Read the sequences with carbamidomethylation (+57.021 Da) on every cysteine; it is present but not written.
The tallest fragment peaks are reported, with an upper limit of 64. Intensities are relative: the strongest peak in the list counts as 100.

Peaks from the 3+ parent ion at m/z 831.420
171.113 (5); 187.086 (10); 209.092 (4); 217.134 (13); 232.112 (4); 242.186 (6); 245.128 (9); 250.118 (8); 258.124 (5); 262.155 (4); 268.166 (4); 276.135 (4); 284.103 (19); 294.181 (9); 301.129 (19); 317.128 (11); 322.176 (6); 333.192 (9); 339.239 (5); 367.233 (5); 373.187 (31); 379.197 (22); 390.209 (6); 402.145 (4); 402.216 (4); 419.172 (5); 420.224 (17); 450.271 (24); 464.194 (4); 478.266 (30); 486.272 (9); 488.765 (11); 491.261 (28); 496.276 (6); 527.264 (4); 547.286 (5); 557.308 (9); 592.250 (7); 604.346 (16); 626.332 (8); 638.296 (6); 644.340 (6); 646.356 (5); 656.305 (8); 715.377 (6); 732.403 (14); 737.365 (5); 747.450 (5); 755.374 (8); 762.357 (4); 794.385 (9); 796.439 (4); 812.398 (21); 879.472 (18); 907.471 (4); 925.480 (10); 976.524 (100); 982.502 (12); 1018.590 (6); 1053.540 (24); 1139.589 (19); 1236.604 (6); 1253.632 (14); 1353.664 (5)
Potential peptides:
* EPLGVCVGIGAWNYPFQIASWK (confidence 0.99)
Chemical formula: C118H170N28O30S; Cleavages seen: 16 of 21; From protein: Aldehyde dehydrogenase 9 family, member A1a, tandem duplicate 2 (LOC127350611, A0A8P4JYZ5); Location: 197-218; Measured neutral mass: 2491.238 Da
Identified fragments:
  333.192 y2
  420.224 y3
  491.261 y4
  604.346 y5
  732.403 y6
  879.472 y7
  976.524 y8
  488.765 y8^2
  1139.589 y9
  1253.632 y10
  496.276 b5
  656.305 b6
  755.374 b7
  812.398 b8
  925.480 b9
  982.502 b10
  1053.540 b11
  1353.664 b13
  402.216 y3-18
  715.377 y6-17
  1236.604 y10-17
  209.092 b2-18
  322.176 b3-18
  379.197 b4-18
  478.266 b5-18
  638.296 b6-18
  737.365 b7-18
  794.385 b8-18
  907.471 b9-18
  171.113 LG internal
  217.134 PF-28 internal
  245.128 PF internal
  258.124 AW internal
  268.166 PLG internal
  276.135 FQ internal
  301.129 WN internal
  317.128 GVC internal
  367.233 PLGV internal
  373.187 PFQ internal
  464.194 WNY internal
  486.272 PFQI internal
  527.264 PLGVC internal
  557.308 PFQIA internal
  626.332 PLGVCV internal
  644.340 PFQIAS internal

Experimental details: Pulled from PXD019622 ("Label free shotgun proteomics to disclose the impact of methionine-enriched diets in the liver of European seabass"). Derived from Dicentrarchus labrax. Sample details: material: liver; time: 85 days of feeding. The protein sample was treated with trypsin for digestion. Spectra were acquired on Q Exactive.